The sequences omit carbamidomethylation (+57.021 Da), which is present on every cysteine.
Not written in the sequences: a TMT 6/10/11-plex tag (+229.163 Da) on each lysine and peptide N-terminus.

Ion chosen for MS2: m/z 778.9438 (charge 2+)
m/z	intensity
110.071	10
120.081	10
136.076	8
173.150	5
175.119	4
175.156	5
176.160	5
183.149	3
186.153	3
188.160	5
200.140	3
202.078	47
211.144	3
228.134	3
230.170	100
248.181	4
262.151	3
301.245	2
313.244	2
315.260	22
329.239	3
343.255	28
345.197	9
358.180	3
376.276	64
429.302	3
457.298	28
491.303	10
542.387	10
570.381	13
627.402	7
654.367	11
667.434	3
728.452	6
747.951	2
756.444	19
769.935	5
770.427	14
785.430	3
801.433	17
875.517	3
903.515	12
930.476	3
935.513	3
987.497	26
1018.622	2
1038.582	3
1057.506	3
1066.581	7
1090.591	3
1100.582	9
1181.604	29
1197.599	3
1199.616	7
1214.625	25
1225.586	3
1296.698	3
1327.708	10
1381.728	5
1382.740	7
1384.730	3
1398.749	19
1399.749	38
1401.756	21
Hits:
  INLGEFYDK [0.90]
Calculated mass: 1555.8652 Da; Matched intensity: 67%; Bonds covered: 8 of 8; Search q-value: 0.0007; Neutral mass: 1555.873 Da; Residues the ladder does not order: none
Ion assignments:
110.071	10	?
120.081	10	immonium F
136.076	8	immonium Y
173.150	5	?
175.119	4	?
175.156	5	?
176.160	5	?
183.149	3	?
186.153	3	?
188.160	5	?
200.140	3	int(NL-CO)
202.078	47	?
211.144	3	?
228.134	3	int(NL)
230.170	100	cleaved tag
248.181	4	?
262.151	3	?
301.245	2	?
313.244	2	?
315.260	22	a_1
329.239	3	?
343.255	28	b_1
345.197	9	?
358.180	3	?
376.276	64	y_1
429.302	3	a_2
457.298	28	b_2
491.303	10	y_2
542.387	10	a_3
570.381	13	b_3
627.402	7	b_4
654.367	11	y_3
667.434	3	?
728.452	6	a_5
747.951	2	?
756.444	19	b_5
769.935	5	precursor-H2O²⁺
770.427	14	precursor-NH3²⁺
785.430	3	?
801.433	17	y_4
875.517	3	a_6
903.515	12	b_6
930.476	3	y_5
935.513	3	?
987.497	26	y_6
1018.622	2	?
1038.582	3	a_7
1057.506	3	?
1066.581	7	b_7
1090.591	3	?
1100.582	9	y_7
1181.604	29	b_8
1197.599	3	y_8-NH3
1199.616	7	?
1214.625	25	y_8
1225.586	3	?
1296.698	3	?
1327.708	10	?
1381.728	5	?
1382.740	7	?
1384.730	3	?
1398.749	19	?
1399.749	38	?
1401.756	21	?

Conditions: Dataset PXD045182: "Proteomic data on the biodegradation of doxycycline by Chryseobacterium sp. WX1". Sample species: Chryseobacterium sp. P567. Recorded for this sample: strain: WX1; material: cells; time: 24 h; medium: doxycycline degradation medium. Protein cleavage by trypsin. MS/MS on Orbitrap Exploris 480, fragmentation by HCD.